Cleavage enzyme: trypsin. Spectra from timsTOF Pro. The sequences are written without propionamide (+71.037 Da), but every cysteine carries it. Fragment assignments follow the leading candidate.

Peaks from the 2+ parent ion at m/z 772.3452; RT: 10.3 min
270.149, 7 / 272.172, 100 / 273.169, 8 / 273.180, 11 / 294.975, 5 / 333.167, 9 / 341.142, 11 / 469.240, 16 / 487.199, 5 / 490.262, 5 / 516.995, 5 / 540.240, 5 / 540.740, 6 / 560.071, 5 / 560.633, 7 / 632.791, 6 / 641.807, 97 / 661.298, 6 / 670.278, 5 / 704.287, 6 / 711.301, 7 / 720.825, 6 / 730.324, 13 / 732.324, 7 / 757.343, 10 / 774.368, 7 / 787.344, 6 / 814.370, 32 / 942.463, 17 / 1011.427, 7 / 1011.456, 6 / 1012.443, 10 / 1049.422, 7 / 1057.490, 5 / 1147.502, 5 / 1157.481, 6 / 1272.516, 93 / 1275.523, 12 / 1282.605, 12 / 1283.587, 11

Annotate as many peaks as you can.
ion	m/z
y2	272.17
y7	757.34
y8	814.37
y9	942.46
y10	1057.49
y13	1282.61
y13 2+	641.81
b5	487.20
b7	730.32
b8	787.34
b12	1157.48
b13	1272.52
y13-H2O 2+	632.79
int. PGADK	469.24

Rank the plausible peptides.
SCPGADKGPASDDPR (prob. 99%)

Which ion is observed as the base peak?
That's y2 at m/z 272.172, in other words the last 2 residues (PR), charge 1+.

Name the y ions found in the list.
y2, y7, y8, y9, y10 and y13.